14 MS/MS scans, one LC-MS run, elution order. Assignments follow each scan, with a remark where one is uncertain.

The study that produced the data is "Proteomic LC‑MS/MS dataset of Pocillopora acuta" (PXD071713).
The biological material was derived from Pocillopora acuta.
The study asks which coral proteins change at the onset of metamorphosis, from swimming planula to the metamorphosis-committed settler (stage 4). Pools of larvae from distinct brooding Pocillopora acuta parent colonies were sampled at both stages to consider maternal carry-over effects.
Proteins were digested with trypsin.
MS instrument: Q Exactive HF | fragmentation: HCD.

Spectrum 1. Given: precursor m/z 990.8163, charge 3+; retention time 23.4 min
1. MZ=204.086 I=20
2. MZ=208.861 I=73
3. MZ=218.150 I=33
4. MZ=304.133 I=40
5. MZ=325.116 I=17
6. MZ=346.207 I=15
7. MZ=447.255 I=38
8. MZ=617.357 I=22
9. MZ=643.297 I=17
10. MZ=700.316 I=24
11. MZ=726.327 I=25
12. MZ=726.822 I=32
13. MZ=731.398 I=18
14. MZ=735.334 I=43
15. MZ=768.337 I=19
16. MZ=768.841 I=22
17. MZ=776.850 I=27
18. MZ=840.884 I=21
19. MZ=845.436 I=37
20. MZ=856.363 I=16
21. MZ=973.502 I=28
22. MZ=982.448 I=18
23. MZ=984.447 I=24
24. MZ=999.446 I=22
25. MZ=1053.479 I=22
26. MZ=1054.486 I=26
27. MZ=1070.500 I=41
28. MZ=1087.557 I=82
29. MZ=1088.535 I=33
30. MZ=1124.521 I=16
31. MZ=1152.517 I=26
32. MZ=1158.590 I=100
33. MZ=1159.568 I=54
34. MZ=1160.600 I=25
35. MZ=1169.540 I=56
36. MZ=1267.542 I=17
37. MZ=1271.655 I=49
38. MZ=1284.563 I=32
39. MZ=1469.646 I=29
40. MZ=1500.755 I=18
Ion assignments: 218.150 (y2 +AK), 346.207 (y3 +Q), 447.255 (y4 +T), 617.357 (y6 +GL), 731.398 (y7 +N), 845.436 (y8 +N), 973.502 (y9 +Q), 1087.557 (y10 +N), 1158.590 (y11 +A), 1271.655 (y12 +L), 1500.755 (y14 +TQ), 999.446 (b8), 1070.500 (b9 +A), 1169.540 (b10 +V), 1284.563 (b11 +D), 1469.646 (b13 +NA), 735.334 (b13++), 1053.479 (b9-NH3), 1152.517 (b10-NH3), 1267.542 (b11-NH3), 726.327 (b13-H2O++), 726.822 (b13-NH3++), 776.850 (b14-H2O++), 840.884 (b15-H2O++), 1054.486 (b19-NH3++)
Rank 1: QAEQERQEAVDNATQLANQNNGLTQAK picked at isotope +1 (confident)
PTMs: none
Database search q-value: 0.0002
Protein: Myosin motor domain-containing protein (pdam_00004233, A0A3M6UH47)
Stretches of unproven order: Q1-E8, N12-A13, T14-Q15, G22-L23, A26-K27

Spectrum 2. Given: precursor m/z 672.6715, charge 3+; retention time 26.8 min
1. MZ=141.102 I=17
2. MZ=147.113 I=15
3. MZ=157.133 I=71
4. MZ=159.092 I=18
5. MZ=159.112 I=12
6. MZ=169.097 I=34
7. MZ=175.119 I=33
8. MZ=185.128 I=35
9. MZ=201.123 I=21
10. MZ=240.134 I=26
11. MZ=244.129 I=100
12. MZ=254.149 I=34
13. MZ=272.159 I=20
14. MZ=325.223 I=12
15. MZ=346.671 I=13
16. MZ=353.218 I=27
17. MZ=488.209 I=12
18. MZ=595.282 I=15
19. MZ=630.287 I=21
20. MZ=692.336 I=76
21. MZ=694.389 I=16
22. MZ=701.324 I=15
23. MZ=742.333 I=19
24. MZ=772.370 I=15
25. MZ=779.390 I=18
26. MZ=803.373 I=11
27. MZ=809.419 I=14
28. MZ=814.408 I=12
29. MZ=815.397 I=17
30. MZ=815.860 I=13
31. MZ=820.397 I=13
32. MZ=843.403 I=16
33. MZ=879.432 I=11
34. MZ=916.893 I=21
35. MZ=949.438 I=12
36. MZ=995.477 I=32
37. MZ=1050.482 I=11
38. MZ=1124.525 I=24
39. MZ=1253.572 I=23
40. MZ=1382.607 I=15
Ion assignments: 175.119 (y1 +R), 814.408 (y14++), 240.134 (b2-H2O)
Rank 1: EKEAEIADLDHNM[+15.9949]TLLR picked at isotope +2 (tentative)

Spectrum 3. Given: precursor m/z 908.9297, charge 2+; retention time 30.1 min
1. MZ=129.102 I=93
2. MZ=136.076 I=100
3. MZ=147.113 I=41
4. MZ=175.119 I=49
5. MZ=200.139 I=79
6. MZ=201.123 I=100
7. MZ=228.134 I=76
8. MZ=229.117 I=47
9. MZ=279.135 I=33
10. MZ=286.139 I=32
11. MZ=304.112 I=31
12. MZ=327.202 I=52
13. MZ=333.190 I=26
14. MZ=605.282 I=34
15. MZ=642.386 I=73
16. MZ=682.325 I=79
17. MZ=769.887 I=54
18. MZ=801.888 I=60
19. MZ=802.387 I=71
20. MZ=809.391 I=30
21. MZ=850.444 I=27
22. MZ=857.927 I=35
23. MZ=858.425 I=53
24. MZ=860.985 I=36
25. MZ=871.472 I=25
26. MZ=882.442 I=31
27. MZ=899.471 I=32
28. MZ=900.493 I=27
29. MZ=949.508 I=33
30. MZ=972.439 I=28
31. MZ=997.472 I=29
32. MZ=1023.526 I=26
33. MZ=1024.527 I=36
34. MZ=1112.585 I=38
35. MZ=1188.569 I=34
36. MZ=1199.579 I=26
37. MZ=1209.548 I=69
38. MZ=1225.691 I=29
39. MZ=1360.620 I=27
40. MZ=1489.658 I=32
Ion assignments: 147.113 (y1 +K), 642.386 (y6), 1360.620 (y12), 1489.658 (y13 +E), 228.134 (b2 +NL), 327.202 (b3 +V), 129.102 (y1-H2O), 997.472 (y9-H2O), 200.139 (a2)
Rank 1: NLVEDTEEEDPALDVK picked at isotope +1 (fairly confident)
PTMs: none
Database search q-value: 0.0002
Protein: Cleavage and polyadenylation specificity factor subunit 2 (PMEA_00028634, A0AAU9W4J9)
Stretches of unproven order: N1-L2, D5-D10, P11-V15

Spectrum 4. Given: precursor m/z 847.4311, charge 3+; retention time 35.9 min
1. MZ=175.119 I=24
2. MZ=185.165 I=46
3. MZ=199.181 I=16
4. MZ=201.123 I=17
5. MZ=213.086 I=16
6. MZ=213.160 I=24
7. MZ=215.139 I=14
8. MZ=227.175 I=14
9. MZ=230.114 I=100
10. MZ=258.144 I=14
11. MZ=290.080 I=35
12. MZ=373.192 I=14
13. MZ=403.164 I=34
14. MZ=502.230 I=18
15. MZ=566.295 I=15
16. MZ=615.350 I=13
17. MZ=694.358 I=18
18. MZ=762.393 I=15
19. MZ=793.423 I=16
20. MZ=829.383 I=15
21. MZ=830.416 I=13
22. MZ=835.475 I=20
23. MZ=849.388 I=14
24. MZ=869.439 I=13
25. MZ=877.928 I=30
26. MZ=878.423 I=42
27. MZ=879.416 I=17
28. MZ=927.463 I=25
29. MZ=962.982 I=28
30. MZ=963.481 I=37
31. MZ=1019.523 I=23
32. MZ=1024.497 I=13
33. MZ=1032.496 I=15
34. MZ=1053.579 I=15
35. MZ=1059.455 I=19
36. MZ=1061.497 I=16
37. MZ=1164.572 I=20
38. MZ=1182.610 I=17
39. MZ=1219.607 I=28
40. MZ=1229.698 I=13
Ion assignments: 566.295 (y4), 694.358 (y5 +Q), 793.423 (y6 +V), 1053.579 (y8 +FL), 1182.610 (y9 +E), 877.928 (y15++), 927.463 (y16++ +V), 962.982 (y17++ +A), 1019.523 (y18++ +I), 213.160 (b2 +VI), 373.192 (b3 +C[+57.0215]), 502.230 (b4 +E), 258.144 (y2-NH3), 185.165 (a2), 403.164 (internal IC[+57.0215]E), 878.423 (y15++ isotope), 963.481 (y17++ isotope)
Rank 1: VIC[+57.0215]EIAVGGGYTHEFLVQYQQK picked at isotope +1 (confident)
PTMs: carbamidomethylation on C3
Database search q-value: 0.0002
Protein: Neuroglian (PMEA_00004701, A0AAU9WD57)
Stretches of unproven order: V1-I2, G8-H13, F15-L16, Y19-K22

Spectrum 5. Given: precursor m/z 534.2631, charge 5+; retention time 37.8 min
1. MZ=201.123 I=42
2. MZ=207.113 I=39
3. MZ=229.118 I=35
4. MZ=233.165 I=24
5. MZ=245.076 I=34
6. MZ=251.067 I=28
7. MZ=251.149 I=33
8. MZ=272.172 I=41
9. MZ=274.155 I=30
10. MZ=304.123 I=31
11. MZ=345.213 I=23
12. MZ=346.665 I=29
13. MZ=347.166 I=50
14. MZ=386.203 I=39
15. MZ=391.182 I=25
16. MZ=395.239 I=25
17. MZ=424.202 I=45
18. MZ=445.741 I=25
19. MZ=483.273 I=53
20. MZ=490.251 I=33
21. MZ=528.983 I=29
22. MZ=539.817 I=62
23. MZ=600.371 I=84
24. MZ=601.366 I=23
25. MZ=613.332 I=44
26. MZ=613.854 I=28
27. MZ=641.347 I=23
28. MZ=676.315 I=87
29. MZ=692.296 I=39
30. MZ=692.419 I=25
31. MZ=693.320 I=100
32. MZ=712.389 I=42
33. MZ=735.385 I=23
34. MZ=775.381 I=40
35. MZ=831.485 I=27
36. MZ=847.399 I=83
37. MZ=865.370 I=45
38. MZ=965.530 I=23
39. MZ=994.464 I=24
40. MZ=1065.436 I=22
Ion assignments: 600.371 (y5), 965.530 (y8 +DLH), 483.273 (y8++), 539.817 (y9++ +L), 735.385 (y12++ +DEF), 490.251 (y20^5), 865.370 (b7), 1065.436 (b9-H2O)
Rank 1: SMKPYEEMSIDEFLDLHPEVKK picked at isotope +2 (tentative)

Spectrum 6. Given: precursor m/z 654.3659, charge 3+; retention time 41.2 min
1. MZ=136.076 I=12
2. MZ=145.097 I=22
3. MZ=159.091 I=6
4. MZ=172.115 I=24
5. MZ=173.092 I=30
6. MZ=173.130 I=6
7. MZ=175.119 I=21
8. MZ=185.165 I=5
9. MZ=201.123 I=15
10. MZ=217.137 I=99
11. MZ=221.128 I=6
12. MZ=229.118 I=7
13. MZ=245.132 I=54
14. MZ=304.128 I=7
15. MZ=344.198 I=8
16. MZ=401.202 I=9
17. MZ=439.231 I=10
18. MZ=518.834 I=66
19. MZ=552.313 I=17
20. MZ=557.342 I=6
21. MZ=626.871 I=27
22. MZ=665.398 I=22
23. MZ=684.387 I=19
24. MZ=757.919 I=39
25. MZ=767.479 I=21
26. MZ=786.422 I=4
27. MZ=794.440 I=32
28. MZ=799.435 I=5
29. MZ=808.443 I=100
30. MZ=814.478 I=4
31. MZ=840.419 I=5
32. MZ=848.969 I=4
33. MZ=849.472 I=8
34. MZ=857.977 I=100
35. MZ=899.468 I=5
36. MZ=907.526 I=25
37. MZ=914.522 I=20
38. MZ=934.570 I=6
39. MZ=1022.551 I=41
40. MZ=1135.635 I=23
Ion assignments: 175.119 (y1 +R), 557.342 (y5), 767.479 (y7 +PL), 518.834 (y9++ +LR), 626.871 (y11++ +TD), 684.387 (y12++ +D), 757.919 (y13++ +F), 808.443 (y14++ +T), 857.977 (y15++ +V), 914.522 (y16++ +L), 245.132 (b2 +ML), 344.198 (b3 +V), 799.435 (y14-H2O++), 848.969 (y15-H2O++), 849.472 (y15-NH3++), 217.137 (a2), 173.130 (internal VT-CO), 201.123 (internal VT), 229.118 (internal DL)
Rank 1: MLVTFDTDLRPLPVSVR picked at isotope +2 (confident)
PTMs: none
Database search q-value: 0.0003
Stretches of unproven order: T7-D8, L9-R10, P11-L12, P13-V16

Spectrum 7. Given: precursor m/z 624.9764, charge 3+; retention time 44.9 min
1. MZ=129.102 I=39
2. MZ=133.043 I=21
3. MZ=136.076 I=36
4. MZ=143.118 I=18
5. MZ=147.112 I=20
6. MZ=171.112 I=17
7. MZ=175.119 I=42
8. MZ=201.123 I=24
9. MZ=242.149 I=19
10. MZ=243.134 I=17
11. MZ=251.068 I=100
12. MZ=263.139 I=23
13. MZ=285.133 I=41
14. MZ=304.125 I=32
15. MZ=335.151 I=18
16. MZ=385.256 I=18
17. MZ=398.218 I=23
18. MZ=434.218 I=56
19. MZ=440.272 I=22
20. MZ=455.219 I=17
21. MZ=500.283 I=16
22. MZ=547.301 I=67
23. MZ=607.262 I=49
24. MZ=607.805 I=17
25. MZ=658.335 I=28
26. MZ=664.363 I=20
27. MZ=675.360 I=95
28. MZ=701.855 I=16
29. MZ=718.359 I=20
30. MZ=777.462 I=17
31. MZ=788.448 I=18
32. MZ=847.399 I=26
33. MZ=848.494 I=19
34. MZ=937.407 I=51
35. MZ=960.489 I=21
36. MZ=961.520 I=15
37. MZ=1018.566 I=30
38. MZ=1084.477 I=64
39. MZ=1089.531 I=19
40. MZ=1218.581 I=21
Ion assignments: 175.119 (y1 +R), 335.151 (y2 +C[+57.0215]), 434.218 (y3 +V), 547.301 (y4 +I), 675.360 (y5 +Q), 788.448 (y6 +L), 937.407 (b8), 1084.477 (b9 +F), 658.335 (y5-NH3), 133.043 (imm. C(cam))
Rank 1: KGTLC[+57.0215]FDDFLQIVC[+57.0215]R picked at isotope +1 (confident)
PTMs: carbamidomethylation on C5 and carbamidomethylation on C14
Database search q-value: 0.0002
Stretches of unproven order: K1-D8

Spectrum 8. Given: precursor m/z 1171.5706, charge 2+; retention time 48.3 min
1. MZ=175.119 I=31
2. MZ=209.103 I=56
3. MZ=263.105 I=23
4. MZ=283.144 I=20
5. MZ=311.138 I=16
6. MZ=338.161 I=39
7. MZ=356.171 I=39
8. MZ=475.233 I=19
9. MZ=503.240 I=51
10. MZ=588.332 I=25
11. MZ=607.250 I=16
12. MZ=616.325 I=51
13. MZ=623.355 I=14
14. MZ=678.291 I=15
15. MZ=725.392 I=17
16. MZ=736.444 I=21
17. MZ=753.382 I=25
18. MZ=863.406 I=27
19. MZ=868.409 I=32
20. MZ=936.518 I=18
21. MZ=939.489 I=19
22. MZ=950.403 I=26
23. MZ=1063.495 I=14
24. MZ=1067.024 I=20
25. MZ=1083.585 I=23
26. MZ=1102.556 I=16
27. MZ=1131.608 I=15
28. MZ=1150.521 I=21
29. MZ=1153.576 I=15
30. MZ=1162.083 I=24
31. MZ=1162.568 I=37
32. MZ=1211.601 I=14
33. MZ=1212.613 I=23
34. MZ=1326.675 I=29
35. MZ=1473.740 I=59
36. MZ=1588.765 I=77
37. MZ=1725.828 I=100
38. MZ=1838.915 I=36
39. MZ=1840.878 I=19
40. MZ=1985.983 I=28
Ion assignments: 175.119 (y1 +R), 623.355 (y5), 736.444 (y6 +L), 936.518 (y8 +AE), 1083.585 (y9 +F), 1212.613 (y10 +E), 1326.675 (y11 +N), 1473.740 (y12 +F), 1588.765 (y13 +D), 1725.828 (y14 +H), 863.406 (y14++), 1838.915 (y15 +L), 1985.983 (y16 +F), 1067.024 (y17++ +F), 1102.556 (y18++ +A), 209.103 (b2 +HA), 356.171 (b3 +F), 503.240 (b4 +F), 616.325 (b5 +L), 753.382 (b6 +H), 868.409 (b7 +D), 338.161 (b3-H2O), 588.332 (a5), 725.392 (a6), 1162.083 (prec-H2O++), 1162.568 (prec-NH3++)
Rank 1: HAFFLHDFNEFAELATYIR picked at isotope +1 (confident)
PTMs: none
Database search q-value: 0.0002
Stretches of unproven order: A12-E13, A15-I18

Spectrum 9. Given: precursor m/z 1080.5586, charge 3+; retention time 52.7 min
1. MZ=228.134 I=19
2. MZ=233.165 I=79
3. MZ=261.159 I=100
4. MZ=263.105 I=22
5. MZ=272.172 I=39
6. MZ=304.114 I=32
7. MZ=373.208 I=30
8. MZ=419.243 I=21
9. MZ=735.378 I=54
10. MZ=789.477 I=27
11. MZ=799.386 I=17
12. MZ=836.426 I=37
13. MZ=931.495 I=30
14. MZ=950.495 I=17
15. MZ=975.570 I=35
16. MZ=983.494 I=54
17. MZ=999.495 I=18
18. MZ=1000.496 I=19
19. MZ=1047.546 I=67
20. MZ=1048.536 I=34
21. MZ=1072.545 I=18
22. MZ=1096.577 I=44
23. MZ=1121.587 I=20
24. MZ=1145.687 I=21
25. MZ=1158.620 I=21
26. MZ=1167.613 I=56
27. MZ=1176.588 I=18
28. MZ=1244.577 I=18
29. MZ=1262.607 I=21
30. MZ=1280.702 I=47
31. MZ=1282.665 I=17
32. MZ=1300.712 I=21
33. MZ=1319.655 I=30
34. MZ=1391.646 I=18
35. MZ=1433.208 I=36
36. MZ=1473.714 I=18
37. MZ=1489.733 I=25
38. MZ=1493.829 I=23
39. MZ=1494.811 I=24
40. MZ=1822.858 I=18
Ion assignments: 373.208 (y3 +PEK), 735.378 (y6 +PHQ), 836.426 (y7 +T), 983.494 (y8 +F), 1096.577 (y9 +I), 1167.613 (y10 +A), 1280.702 (y11 +L), 1319.655 (y23++), 1433.208 (y26++ +GGL), 261.159 (b2 +LF), 233.165 (a2), 228.134 (internal LN)
Rank 1: LFIGGLNEEASEEDIKNVLAIFTPHQPEK picked at isotope +1 (fairly confident)
PTMs: none
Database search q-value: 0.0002
Protein: RRM domain-containing protein (pdam_00019346, A0A3M6V0W7)
Stretches of unproven order: L1-F2, G4-L6, N7-V18, P24-Q26, P27-K29

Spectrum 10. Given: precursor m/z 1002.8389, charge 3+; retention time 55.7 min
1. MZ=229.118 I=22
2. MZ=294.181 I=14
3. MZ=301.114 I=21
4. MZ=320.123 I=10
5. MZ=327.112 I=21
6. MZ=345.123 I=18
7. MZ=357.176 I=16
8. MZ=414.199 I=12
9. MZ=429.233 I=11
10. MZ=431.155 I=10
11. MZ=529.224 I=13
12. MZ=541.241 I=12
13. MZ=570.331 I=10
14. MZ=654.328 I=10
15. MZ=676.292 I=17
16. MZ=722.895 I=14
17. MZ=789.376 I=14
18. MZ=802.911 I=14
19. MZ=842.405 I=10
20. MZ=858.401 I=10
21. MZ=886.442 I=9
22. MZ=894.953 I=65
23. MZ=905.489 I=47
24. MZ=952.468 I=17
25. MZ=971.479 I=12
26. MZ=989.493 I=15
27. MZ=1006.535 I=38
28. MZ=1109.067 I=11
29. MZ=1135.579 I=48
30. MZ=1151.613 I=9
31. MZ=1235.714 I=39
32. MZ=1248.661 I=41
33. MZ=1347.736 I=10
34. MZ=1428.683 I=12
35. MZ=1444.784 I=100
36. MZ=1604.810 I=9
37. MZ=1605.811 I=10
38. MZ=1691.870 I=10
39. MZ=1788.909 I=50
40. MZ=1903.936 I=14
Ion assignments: 294.181 (y2 +FK), 570.331 (y4 +YI), 905.489 (y7 +PTH), 1006.535 (y8 +T), 1135.579 (y9 +E), 1248.661 (y10 +I), 1347.736 (y11 +V), 1444.784 (y12 +P), 722.895 (y12++), 1604.810 (y13 +C[+57.0215]), 802.911 (y13++), 1788.909 (y15 +PS), 894.953 (y15++), 1903.936 (y16 +D), 952.468 (y16++), 1109.067 (y19++ +SLL), 229.118 (b2 +DL), 357.176 (b3 +Q), 414.199 (b4 +G), 529.224 (b5 +D), 676.292 (b6 +F), 789.376 (b7 +L), 989.493 (b9 +SL), 886.442 (y15-NH3++), 858.401 (b8-H2O), 971.479 (b9-H2O), 301.114 (internal QGD), 320.123 (internal GDF), 327.112 (internal PSC[+57.0215]-H2O), 345.123 (internal PSC[+57.0215]), 429.233 (internal SLLD), 541.241 (internal PSC[+57.0215]PV), 654.328 (internal PSC[+57.0215]PVI), 1605.811 (y13 isotope)
Rank 1: DLQGDFLSLLDPSC[+57.0215]PVIETPTHYIFK picked at isotope +1 (confident)
PTMs: carbamidomethylation on C14
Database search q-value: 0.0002
Stretches of unproven order: D1-L2, S8-L9, P12-S13, P20-H22, Y23-I24, F25-K26

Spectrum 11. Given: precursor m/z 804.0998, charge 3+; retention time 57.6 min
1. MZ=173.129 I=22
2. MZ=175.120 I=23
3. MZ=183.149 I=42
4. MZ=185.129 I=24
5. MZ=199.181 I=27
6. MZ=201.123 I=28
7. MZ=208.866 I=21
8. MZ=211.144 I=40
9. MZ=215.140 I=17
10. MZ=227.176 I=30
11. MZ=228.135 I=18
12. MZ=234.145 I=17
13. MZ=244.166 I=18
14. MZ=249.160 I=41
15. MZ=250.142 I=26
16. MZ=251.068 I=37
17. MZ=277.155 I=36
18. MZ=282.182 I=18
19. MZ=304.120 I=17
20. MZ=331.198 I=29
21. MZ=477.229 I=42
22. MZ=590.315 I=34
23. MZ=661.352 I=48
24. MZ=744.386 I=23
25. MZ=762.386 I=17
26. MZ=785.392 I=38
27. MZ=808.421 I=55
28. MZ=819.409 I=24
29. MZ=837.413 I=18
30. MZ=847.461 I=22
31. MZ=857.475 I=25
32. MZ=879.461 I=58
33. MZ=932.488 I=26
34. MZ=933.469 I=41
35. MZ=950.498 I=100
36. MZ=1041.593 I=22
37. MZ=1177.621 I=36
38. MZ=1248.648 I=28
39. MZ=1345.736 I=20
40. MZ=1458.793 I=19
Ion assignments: 234.145 (y2 +SK), 477.229 (y4 +DQ), 590.315 (y5 +I), 661.352 (y6 +A), 808.421 (y7 +F), 879.461 (y8 +A), 1177.621 (y12), 1248.648 (y13 +A), 277.155 (b2 +YL), 837.413 (b8), 950.498 (b9 +L), 1345.736 (b14), 1458.793 (b15 +I), 933.469 (y9-NH3), 819.409 (b8-H2O), 932.488 (b9-H2O), 249.160 (a2), 173.129 (internal SL-CO), 183.149 (internal LP-CO), 185.129 (internal IA), 199.181 (internal LL-CO), 201.123 (internal SL), 211.144 (internal LP), 227.176 (internal LL), 228.135 (internal GGI), 282.182 (internal PIA)
Rank 1: YLMAGTSLLPIAGGIAAFAIDQSK picked at isotope +2 (confident)
PTMs: none
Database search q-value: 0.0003
Stretches of unproven order: Y1-L2, M3-L8, P10-I11, D21-Q22, S23-K24

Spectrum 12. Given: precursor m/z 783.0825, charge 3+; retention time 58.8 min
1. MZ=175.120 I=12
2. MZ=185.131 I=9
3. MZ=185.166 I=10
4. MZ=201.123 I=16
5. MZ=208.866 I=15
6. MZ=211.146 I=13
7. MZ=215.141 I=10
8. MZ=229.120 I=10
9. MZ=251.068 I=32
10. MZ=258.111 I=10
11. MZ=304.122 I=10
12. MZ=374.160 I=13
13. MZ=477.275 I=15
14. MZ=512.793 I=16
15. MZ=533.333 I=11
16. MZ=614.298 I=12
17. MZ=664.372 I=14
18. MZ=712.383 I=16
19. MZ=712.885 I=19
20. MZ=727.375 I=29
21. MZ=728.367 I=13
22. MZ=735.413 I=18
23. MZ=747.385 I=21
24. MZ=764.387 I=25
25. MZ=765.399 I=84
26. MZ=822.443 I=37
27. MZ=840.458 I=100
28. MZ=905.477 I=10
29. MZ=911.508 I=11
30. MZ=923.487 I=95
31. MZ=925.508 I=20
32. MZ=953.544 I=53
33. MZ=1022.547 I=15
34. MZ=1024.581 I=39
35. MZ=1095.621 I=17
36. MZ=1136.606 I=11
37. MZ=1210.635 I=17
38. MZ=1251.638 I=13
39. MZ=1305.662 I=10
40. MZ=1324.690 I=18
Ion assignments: 533.333 (y5), 664.372 (y6 +M), 735.413 (y7 +A), 822.443 (y8 +S), 923.487 (y9 +T), 1022.547 (y10 +V), 1136.606 (y11 +N), 1251.638 (y12 +D), 614.298 (b5), 727.375 (b6 +L), 840.458 (b7 +L), 953.544 (b8 +L), 477.275 (b8++), 1024.581 (b9 +A), 512.793 (b9++), 1095.621 (b10 +A), 1210.635 (b11 +D), 1324.690 (b12 +N), 712.383 (b13++ +V), 215.141 (y4-NH3++), 905.477 (y9-H2O), 185.131 (internal LA), 201.123 (internal VT), 229.120 (internal DL), 258.111 (internal AAD), 712.885 (b13++ isotope)
Rank 1: NLRDDLLLAADNVTSAMSSLVK picked at isotope +1 (confident)
PTMs: none
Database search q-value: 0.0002
Stretches of unproven order: N1-D5, S18-K22

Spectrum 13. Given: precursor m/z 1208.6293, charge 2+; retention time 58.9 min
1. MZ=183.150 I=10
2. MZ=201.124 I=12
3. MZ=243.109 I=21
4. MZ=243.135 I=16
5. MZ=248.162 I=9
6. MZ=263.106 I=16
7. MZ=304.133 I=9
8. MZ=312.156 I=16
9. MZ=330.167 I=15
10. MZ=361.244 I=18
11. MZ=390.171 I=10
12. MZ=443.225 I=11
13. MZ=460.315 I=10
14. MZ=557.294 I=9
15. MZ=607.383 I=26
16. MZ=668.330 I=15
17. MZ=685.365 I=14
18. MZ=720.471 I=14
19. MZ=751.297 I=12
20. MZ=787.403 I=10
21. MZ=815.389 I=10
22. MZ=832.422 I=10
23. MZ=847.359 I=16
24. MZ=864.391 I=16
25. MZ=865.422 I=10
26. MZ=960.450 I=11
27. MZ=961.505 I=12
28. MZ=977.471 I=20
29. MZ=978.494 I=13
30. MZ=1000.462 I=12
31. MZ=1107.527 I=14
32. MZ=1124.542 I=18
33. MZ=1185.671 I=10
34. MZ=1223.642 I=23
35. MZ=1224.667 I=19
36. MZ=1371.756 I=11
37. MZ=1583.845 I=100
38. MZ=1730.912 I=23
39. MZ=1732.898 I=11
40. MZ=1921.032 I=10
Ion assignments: 248.162 (y2 +TK), 361.244 (y3 +L), 460.315 (y4 +V), 607.383 (y5 +F), 720.471 (y6 +I), 1371.756 (y11), 1583.845 (y13 +PD), 1730.912 (y14 +F), 243.135 (b2 +LE), 330.167 (b3 +S), 557.294 (b5 +LN), 832.422 (b7 +QF), 978.494 (y16-NH3++), 312.156 (b3-H2O), 668.330 (b6-NH3), 815.389 (b7-NH3), 201.124 (internal SL), 243.109 (internal NQ), 443.225 (internal SLNQ)
Rank 1: LESLNQFPDFNNYLIFVLTK picked at isotope +1 (confident)
PTMs: none
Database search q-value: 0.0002
Protein: Importin N-terminal domain-containing protein (pdam_00013158, A0A3M6UKZ4)
Stretches of unproven order: L1-E2, L4-N5, P8-D9, F10-L14, T19-K20

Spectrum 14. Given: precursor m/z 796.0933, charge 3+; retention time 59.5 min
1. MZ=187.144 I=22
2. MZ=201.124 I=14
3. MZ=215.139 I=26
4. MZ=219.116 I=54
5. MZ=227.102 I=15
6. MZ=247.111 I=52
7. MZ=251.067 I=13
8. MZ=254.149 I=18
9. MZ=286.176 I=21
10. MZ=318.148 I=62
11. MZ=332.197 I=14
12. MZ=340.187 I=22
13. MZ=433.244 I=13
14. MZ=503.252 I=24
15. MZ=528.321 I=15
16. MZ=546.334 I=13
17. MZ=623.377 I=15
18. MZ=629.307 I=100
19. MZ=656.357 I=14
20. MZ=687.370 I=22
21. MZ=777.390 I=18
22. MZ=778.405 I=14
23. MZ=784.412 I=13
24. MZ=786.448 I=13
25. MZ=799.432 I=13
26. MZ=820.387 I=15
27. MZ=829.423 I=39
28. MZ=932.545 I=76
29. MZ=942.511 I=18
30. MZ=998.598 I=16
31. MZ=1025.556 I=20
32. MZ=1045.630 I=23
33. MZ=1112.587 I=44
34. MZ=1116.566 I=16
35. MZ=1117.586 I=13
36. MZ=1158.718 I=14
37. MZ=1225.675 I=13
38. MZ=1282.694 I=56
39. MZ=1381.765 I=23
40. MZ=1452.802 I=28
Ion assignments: 656.357 (y6), 784.412 (y7 +Q), 1025.556 (y10 +GAI), 1112.587 (y11 +S), 1225.675 (y12 +I), 1282.694 (y13 +G), 1381.765 (y14 +V), 1452.802 (y15 +A), 247.111 (b2 +M[+15.9949]V), 318.148 (b3 +A), 820.387 (b7), 254.149 (b3-CH4SO), 219.116 (a2), 340.187 (internal PEL), 503.252 (internal PELY), 687.370 (internal PELYIA)
Rank 1: M[+15.9949]VAPELYIAVGISGAIQHLAGMK picked at isotope +1 (confident)
PTMs: oxidation on M1
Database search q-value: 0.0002
Stretches of unproven order: M1-V2, P4-Y7, G14-I16, H18-K23